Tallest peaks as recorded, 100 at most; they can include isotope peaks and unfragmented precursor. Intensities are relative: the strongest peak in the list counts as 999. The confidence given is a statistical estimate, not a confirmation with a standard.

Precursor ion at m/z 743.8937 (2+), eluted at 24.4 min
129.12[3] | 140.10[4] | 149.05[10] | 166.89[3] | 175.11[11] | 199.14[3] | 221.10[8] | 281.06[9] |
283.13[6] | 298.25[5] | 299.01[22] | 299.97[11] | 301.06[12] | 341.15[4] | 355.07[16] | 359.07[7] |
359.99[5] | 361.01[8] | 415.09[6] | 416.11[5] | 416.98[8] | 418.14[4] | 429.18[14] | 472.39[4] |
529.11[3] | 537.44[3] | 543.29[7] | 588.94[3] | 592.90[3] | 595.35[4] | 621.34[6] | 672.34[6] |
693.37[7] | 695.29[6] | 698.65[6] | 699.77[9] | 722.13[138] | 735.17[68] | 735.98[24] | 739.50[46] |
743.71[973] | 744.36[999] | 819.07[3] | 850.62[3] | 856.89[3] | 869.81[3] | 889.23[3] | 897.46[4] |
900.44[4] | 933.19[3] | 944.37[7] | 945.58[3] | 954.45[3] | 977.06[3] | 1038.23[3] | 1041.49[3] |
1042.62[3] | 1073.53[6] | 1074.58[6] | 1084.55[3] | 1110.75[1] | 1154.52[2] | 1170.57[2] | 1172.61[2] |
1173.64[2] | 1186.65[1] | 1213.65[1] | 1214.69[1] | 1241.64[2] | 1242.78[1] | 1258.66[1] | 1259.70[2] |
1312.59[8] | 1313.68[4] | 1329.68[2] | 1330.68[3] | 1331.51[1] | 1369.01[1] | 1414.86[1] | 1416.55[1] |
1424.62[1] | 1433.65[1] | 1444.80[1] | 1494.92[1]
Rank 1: TPVMSGSQRPLSAR
Confidence: 99%
Modified residues: none; Chemical formula: C61H107N21O20S; Theoretical neutral mass: 1485.7722 Da; Share of listed intensity explained: 6%; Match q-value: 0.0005; Taxon: Mus musculus
Peak assignments: y1 175.11; b2 199.14; b3 298.25; b4 429.18; y5 543.29; y11 2+ 595.35; y13 2+ 693.37; p-H2O 2+ 735.17; y8-NH3 897.46; b9 944.37; y9-NH3 954.45; b11 1154.52; b12 1241.64; b12 isotope 1242.78; b13 1312.59; b13 isotope 1313.68

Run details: Sampled organism(s): Mus musculus. The sample: strain: Swiss; material: brain synaptic membrane fraction; time: postnatal day 15. Cleavage enzyme: trypsin. These are HCD spectra acquired on Orbitrap Fusion. Low-resolution MS/MS; allow 0.5 m/z on fragment masses.